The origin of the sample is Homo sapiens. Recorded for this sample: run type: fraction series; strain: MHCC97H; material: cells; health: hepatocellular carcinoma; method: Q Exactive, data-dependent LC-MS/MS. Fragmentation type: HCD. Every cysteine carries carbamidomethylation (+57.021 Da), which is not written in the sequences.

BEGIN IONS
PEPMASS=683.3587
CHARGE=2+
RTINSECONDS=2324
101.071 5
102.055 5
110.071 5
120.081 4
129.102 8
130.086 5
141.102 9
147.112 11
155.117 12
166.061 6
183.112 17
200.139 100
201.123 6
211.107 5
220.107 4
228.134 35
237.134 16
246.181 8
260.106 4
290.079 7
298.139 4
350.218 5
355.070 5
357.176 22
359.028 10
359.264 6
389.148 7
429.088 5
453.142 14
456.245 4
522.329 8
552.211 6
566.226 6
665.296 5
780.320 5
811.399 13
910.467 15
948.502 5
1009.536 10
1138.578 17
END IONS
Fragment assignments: 147.11 y_1+, 246.18 y_2+, 359.26 y_3+, 522.33 y_4+, 811.40 y_6+, 910.47 y_7+, 1009.54 y_8+, 1138.58 y_9+, 228.13 b_2+, 357.18 b_3+, 456.25 b_4+, 129.10 y_1-H2O+, 130.09 y_1-NH3+, 211.11 b_2-NH3+, 200.14 a_2+, 260.11 VC internal, 290.08 CE internal, 389.15 VCE internal, 453.14 CEY internal, 552.21 VCEY internal, 566.23 CEYI internal, 102.06 Imm-E
Match: NIEVVCEYIVK
Certainty: confident
Mass error: +1.4 ppm | Explained intensity: 71% | Bonds covered: 8 of 10 | Order taken from the database: N1-I2, C6-E7